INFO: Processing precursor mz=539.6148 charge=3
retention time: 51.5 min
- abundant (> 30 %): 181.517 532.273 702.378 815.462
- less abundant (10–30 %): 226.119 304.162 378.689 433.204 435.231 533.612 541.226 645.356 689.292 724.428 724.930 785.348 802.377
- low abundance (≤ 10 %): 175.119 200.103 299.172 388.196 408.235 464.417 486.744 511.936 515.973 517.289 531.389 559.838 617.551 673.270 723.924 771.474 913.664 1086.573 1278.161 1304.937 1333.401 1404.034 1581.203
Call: QADKDMILGLVEER
Confidence: secure, 99%
PTMs: none | Formula: C68H117N19O24S | Calculated mass: 1615.8240 Da | Precursor error: -0.9 ppm | Explained intensity: 56% | From protein: Uncharacterized protein (CHLRE_10g423600v5, A0A2K3D9D5) | Taxon: Chlamydomonas reinhardtii | Order not fixed by the main ion series: Q1-A2, D3-M6
Peak identities: y1+ 175.119, b2+ 200.103, y2+ 304.162, y7++ 408.235, y3+ 433.204, b9++ 486.744, y4+ 532.273, prec-H2O+++ 533.612, b5-NH3+ 541.226, y5+ 645.356, b6+ 689.292, y6+ 702.378, b7-NH3+ 785.348, b7+ 802.377, y7+ 815.462

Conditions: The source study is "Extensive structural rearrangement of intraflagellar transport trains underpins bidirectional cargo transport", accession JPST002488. Source species: Chlamydomonas reinhardtii. Experimental condition: strain: CC-4422 (dhc1b-3, mt+); genotype: dhc1b-3 temperature-sensitive dynein-2 heavy chain mutant; material: cilia; treatment: 34 °C for 10 hours, in situ DSSO cross-linking; medium: Tris-acetate-phosphate (TAP); extract: DSSO cross-linked peptides, size exclusion chromatography fraction; fraction: SEC C4. Protein digestion was performed with trypsin. Mass spectrometer used: Orbitrap Eclipse.